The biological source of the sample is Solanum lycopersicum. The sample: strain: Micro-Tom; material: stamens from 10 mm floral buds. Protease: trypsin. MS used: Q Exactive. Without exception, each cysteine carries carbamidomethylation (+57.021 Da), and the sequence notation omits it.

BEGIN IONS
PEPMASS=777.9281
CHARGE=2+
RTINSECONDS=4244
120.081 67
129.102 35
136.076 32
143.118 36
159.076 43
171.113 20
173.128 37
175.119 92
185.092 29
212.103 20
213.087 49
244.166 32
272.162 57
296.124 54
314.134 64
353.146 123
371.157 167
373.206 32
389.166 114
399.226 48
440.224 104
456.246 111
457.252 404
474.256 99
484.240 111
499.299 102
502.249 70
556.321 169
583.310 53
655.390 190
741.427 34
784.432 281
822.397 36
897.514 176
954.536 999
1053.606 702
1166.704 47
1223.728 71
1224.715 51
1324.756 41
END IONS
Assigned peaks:
- 143.118: GI-CO internal
- 159.076: TG internal
- 171.113: GI internal
- 175.119: y1
- 212.103: PN internal
- 213.087: b2-H2O
- 272.162: TGI internal
- 314.134: b3-H2O
- 371.157: b4-H2O
- 373.206: TTGI internal
- 389.166: b4
- 399.226: VGLE internal
- 440.224: y4-NH3
- 457.252: y4
- 474.256: a5
- 484.240: b5-H2O
- 502.249: b5
- 556.321: y5
- 583.310: b6-H2O
- 655.390: y6
- 784.432: y7
- 897.514: y8
- 954.536: y9
- 1053.606: y10
- 1324.756: y13
Plausible peptides:
#1 ETTGIVGLEVVPNAR: almost certain
PTMs: none
Elemental formula: C67H115N19O23
Calculated monoisotopic mass: 1553.8413 Da
Matched intensity: 83%
Cleavages seen: 10 of 14
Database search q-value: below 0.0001
From protein: Uncharacterized protein (LOC101258660, A0A3Q7GU91)
Location: 18-32
Organism: Solanum lycopersicum
Precursor neutral mass: 1553.842 Da
Order not fixed by the main ion series: E1-T2, T3-G4, P12-A14